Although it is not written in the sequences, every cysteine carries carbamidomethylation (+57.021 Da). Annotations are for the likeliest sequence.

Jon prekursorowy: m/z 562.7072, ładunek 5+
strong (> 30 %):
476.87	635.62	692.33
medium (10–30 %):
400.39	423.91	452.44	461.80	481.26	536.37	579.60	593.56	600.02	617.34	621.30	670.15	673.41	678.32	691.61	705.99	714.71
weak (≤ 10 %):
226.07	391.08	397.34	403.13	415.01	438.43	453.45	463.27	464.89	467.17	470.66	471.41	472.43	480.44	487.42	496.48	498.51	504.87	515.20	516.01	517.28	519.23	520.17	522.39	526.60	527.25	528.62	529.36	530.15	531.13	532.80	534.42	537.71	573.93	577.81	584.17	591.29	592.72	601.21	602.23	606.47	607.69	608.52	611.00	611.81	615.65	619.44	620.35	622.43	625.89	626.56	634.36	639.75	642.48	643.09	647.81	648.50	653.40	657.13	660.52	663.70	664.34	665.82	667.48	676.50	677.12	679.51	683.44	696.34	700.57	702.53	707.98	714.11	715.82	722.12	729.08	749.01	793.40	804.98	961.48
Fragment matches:
y5	619.44
y7 +SS	793.40
y9 +PA	961.48
y9++	481.26
y13++	714.71
y13+++	476.87
b10++	600.02
b11++ +A	635.62
b12++ +I	692.33
b12+++	461.80
b15+++ +PKQ	579.60
b16+++ +L	617.34
b18+++ +PA	673.41
y5-NH3 or y11++	602.23
y12-H2O++ or b6	657.13
Top candidate: DSNARLRTFHAIPKQLPASSTQKKD
Estimated probability: 99%
Lower-ranked matches: none found
Chemical formula: C121H201N39O38
Theoretical neutral mass: 2808.4995 Da
Bond coverage: 7 of 24
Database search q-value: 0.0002
Protein match: MICOS complex subunit mic10 (mic10, Q9HFF0)
Organism: Schizosaccharomyces pombe
Measured neutral mass: 2808.500 Da
Order not fixed by the main ion series: D1-H10, P13-Q15, P17-A18, T21-D25

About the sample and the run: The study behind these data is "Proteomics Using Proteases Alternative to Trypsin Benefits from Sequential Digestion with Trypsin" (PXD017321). The sample was prepared from Schizosaccharomyces pombe OY26. Sample details: strain: oy26; material: whole cell lysate; extract: in-gel digest with AspN. Proteins were proteolysed with Asp-N. Instrument: LTQ Orbitrap Elite; fragmentation: CID. Fragment tolerance: 0.5 m/z.